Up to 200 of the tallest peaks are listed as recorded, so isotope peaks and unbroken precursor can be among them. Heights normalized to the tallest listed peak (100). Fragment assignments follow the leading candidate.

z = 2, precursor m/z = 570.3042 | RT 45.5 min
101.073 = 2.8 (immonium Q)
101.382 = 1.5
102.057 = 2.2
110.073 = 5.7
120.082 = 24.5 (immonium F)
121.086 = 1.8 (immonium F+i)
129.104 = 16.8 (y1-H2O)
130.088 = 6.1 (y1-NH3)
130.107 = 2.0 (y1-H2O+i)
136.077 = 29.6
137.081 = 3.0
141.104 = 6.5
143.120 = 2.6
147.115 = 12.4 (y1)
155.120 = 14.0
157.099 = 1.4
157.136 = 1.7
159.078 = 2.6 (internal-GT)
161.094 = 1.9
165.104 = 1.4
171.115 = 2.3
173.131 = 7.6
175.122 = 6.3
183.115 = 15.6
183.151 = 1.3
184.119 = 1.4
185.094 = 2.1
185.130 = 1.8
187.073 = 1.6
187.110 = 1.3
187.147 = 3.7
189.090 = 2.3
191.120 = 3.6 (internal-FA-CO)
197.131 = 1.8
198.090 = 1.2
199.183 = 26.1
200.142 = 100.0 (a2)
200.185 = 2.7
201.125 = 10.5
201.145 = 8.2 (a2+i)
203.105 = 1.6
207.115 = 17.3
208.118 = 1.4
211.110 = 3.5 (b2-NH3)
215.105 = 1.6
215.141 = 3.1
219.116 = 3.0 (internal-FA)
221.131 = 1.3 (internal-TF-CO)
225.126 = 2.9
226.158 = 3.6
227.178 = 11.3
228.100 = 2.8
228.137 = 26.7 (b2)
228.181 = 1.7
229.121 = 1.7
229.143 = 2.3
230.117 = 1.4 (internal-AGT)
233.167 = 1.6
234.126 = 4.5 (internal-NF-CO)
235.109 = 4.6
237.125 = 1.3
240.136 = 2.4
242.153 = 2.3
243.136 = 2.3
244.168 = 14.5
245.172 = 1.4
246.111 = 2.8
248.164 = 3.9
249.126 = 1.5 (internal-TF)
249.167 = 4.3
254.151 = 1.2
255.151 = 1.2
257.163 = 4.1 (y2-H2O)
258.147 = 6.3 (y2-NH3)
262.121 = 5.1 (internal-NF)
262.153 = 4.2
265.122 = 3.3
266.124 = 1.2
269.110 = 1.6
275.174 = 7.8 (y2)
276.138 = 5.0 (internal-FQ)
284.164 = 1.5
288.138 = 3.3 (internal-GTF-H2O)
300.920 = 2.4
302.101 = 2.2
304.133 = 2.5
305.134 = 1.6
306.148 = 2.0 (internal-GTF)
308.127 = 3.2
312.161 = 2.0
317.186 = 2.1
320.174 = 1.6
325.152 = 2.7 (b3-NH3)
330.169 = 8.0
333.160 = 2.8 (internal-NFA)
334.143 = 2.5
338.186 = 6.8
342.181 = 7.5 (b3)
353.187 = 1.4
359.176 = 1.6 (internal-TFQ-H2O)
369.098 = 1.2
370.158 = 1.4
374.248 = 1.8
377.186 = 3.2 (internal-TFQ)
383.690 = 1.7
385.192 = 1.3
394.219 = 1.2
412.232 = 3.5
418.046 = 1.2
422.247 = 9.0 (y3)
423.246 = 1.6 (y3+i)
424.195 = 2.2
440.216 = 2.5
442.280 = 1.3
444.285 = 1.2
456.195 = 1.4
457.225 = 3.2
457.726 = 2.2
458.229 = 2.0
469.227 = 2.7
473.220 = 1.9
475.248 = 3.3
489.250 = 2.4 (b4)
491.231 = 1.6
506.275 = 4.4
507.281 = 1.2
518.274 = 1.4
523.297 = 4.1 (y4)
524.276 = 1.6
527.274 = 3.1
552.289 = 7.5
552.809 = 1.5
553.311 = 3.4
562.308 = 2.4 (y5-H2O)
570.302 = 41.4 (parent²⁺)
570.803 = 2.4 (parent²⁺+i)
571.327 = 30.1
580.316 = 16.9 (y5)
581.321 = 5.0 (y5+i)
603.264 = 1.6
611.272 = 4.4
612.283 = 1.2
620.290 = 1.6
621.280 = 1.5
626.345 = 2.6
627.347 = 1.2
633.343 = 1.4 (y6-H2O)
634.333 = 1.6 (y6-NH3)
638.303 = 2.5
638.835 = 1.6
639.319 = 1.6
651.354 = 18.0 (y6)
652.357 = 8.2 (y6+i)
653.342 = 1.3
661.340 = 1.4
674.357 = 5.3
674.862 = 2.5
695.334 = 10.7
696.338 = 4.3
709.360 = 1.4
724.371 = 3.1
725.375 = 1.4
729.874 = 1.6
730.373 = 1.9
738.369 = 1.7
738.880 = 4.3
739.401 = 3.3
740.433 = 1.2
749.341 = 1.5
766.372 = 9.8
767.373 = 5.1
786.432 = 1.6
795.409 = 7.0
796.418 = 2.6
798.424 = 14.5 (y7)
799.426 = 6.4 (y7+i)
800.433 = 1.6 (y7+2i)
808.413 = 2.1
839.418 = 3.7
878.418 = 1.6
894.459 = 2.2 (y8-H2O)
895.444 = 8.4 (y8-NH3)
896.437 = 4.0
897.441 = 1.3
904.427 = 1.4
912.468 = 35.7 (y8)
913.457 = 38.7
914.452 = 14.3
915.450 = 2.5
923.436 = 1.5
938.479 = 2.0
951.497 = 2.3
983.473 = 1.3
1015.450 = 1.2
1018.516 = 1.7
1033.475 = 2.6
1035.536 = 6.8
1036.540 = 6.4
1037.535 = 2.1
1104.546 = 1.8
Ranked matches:
1. NINFAGTFQK | 0.99
PTMs: none
Chemical formula: C52H78N14O15
Cleavages seen: 8 of 9
Neutral mass: 1138.594 Da
Stretches of unproven order: N1-I2

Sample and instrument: Conditions of this sample: material: bacterial cells; medium: meat simulation medium; time: exponential growth phase. Digestion was done with trypsin. Data were collected with HCD fragmentation on Q Exactive HF-X.